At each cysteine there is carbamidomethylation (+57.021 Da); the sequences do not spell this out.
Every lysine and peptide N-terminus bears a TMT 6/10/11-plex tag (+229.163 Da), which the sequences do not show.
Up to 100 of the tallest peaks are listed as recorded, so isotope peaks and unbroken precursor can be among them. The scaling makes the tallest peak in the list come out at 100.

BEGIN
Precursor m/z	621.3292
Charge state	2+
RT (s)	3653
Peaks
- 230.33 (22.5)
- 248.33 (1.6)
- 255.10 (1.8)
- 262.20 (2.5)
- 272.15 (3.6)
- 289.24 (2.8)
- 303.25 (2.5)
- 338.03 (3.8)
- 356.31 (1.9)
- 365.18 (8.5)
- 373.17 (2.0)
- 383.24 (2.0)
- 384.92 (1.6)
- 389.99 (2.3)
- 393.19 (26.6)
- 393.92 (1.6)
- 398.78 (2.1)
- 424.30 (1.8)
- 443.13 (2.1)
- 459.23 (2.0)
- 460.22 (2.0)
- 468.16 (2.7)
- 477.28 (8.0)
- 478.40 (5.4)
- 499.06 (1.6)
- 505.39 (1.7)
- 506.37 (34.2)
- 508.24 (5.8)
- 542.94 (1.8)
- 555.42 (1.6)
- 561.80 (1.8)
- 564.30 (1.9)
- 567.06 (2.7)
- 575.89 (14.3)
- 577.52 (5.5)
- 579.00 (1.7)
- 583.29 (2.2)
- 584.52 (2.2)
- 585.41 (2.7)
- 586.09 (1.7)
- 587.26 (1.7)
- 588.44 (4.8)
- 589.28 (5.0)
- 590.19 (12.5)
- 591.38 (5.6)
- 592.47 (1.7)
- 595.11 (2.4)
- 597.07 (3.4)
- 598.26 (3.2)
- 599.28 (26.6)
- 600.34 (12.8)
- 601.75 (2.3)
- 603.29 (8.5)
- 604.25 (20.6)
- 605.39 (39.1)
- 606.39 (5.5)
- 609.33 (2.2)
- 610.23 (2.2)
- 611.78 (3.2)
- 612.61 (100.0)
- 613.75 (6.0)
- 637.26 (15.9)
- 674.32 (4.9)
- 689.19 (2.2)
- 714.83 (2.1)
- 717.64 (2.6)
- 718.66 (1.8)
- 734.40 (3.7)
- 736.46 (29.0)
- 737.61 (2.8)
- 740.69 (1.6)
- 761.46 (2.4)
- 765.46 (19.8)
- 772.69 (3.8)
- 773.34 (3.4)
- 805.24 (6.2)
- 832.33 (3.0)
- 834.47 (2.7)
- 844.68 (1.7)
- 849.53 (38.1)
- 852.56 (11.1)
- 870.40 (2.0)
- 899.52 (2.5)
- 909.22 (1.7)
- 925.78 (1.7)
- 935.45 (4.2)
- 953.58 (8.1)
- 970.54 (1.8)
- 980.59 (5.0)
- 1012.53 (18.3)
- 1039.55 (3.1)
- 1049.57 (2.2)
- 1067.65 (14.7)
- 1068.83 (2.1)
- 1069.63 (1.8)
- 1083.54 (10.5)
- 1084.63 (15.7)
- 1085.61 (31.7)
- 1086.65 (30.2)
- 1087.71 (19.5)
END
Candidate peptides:
* YLVCSTNR (confidence 99%)
Mods: only the fixed ones
Elemental formula: C50[13C]4H89N14[15N]O16S
Protein: Uncharacterized protein (PAPYR_7806, A0ABQ8UC66)
Position in protein: 127-134
Protein's organism: Paratrimastix pyriformis
Precursor neutral mass: 1240.644 Da
Order not shown by the fragments: none
Peak identities: y4-H2O++ 230.33, y2 289.24, a1 365.18, b1 393.19, y4-H2O 459.23, y4 477.28, b2 506.37, a3 577.52, b3 605.39, b3 isotope 606.39, prec-H2O++ 612.61, y5 637.26, y6 736.46, y6 isotope 737.61, b4 765.46, b5-H2O 834.47, y7 849.53, b5 852.56, b6-H2O 935.45, b6 953.58, b7-H2O 1049.57, b7 1067.65, b7 isotope 1068.83

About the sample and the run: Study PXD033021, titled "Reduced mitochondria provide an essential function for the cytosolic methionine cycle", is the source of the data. The sample derives from Paratrimastix pyriformis. The sample: material: cells; tmt channels: differential centrifugation subcellular fractions (LOPIT). Proteins were proteolysed with trypsin. Instrument = Orbitrap Fusion; fragmentation = CID. The fragment scans are low resolution (about ±0.5 m/z).